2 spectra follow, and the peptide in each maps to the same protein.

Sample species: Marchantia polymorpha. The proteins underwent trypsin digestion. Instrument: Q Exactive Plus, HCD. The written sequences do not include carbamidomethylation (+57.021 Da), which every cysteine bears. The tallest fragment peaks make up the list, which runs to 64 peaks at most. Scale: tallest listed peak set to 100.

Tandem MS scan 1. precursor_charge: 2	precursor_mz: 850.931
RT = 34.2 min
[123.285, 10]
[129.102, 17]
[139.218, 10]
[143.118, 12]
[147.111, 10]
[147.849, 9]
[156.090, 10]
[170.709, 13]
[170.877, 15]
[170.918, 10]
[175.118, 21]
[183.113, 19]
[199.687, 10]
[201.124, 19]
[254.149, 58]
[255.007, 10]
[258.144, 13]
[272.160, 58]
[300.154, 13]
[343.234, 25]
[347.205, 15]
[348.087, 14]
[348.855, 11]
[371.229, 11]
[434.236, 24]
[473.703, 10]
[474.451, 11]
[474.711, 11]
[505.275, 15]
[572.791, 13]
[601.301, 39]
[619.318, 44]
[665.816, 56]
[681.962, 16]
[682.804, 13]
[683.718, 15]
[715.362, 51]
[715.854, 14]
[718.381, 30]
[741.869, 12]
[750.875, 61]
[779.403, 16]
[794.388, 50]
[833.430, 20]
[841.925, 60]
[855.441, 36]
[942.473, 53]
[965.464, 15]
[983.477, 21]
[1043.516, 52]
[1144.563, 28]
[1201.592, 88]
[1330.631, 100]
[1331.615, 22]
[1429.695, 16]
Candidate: ISAVEGTTSHVNASATR
Conf.: 99%
Matched peaks: y13 (1330.631), y12 (1201.592), y15++ (750.875), parent-H2O++ (841.925), b3 (272.160), b3-H2O (254.149), y13++ (665.816), y9 (942.473), y10 (1043.516), y14++ (715.362), y16++ (794.388), y6 (619.318), y12++ (601.301), y8 (855.441), y7 (718.381), y11 (1144.563), a4 (343.234), y4 (434.236), y1 (175.118), b10 (983.477), b2-H2O (183.113), b2 (201.124), y14 (1429.695), y5 (505.275), y3 (347.205), b10-H2O (965.464), SAV internal (258.144), y11++ (572.791), AVE internal (300.154), y15-H2O++ (741.869), b4 (371.229)

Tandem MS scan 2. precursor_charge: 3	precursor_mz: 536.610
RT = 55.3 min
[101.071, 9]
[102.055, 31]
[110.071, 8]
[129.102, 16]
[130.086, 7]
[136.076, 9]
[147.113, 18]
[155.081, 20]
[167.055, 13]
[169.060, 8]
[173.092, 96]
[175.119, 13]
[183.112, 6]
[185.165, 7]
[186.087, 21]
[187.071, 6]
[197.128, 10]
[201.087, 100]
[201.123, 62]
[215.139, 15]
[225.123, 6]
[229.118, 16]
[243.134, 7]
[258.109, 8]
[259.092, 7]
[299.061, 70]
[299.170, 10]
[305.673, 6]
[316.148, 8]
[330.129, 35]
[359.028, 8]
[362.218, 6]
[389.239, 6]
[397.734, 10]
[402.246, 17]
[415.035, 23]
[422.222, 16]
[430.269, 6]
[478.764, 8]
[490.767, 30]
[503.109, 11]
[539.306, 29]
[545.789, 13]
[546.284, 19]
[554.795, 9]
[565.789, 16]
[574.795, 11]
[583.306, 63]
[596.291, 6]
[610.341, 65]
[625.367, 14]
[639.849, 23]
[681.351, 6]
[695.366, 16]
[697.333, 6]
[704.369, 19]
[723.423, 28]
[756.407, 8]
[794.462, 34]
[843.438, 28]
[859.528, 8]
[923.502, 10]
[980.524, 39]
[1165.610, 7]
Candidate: AEELGQGEAIAHNLR
Conf.: 99%
Matched peaks: b2 (201.087), a2 (173.092), y5 (610.341), y11++ (583.306), y9 (980.524), b3 (330.129), y7 (794.462), imm. E (102.055), y9++ (490.767), y4 (539.306), y6 (723.423), y12++ (639.849), GQ internal (186.087), y10-NH3++ (546.284), y13++ (704.369), y3 (402.246), y13-H2O++ (695.366), EL-CO internal (215.139), y1 (175.119), y10-H2O++ (545.789), y11-NH3++ (574.795), LGQ internal (299.170), y7++ (397.734), y8 (923.502), y10++ (554.795), imm. Q (101.071), GE-H2O internal (169.060), GEA internal (258.109), imm. H (110.071), y11 (1165.610), EE internal (259.092), EL internal (243.134), y5++ (305.673), y6++ (362.218), GE internal (187.071), EL-H2O internal (225.123)
Looks chimeric with: DLSMHVLEK, charge 2, m/z 536.28; its peaks: y1 (147.113), b2 (229.118), b3 (316.148), y3 (389.239), y5 (625.367), y6 (756.407), y7 (843.438)

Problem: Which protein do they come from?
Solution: acetyl-CoA carboxytransferase (AXG93_223s1210, A0A176W7B8).

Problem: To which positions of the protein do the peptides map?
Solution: AEELGQGEAIAHNLR (380-394), ISAVEGTTSHVNASATR (568-584).

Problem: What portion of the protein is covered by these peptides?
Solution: A total of 32 of 587 residues (5%).